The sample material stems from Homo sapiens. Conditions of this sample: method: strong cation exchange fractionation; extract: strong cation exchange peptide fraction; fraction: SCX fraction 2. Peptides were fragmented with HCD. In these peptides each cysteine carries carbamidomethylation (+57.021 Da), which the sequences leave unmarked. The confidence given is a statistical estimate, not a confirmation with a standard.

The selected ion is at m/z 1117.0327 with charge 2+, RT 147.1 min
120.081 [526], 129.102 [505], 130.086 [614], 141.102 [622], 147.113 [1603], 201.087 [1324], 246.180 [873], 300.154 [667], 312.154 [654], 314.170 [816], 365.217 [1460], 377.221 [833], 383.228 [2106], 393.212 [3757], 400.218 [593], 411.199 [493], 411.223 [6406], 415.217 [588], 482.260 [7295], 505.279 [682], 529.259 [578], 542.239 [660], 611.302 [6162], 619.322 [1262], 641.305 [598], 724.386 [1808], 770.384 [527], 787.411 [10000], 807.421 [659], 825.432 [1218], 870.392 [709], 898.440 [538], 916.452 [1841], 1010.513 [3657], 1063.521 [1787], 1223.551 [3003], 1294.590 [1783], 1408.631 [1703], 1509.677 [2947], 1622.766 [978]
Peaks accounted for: 147.113 is y(1) | 246.180 is y(2) | 377.221 is y(3) | 505.279 is y(4) | 619.322 is y(5) | 787.411 is y(7) | 916.452 is y(8) | 1063.521 is y(9) | 1223.551 is y(10) | 1294.590 is y(11) | 1408.631 is y(12) | 1509.677 is y(13) | 1622.766 is y(14) | 312.154 is b(3) | 411.223 is b(4) | 482.260 is b(5) | 611.302 is b(6) | 724.386 is b(7) | 825.432 is b(8) | 1010.513 is b(10) | 129.102 is y(1)-18 | 130.086 is y(1)-17 | 770.384 is y(7)-17 | 898.440 is y(8)-18 | 393.212 is b(4)-18 | 807.421 is b(8)-18 | 383.228 is a(4) | 201.087 is int AE | 300.154 is int VAE | 314.170 is int AEI | 400.218 is int ITNA | 411.199 is int PANQ | 415.217 is int AEIT | 542.239 is int PANQM | 641.305 is int PANQMV | 120.081 is imm. F
Likeliest peptide: [Gln->pyro-Glu]-QLSVAEITNACFEPANQMVK (0.99)
Mods: cyclisation to pyroglutamate on the N-terminus; Error: -2.1 ppm; Intensity explained: 95%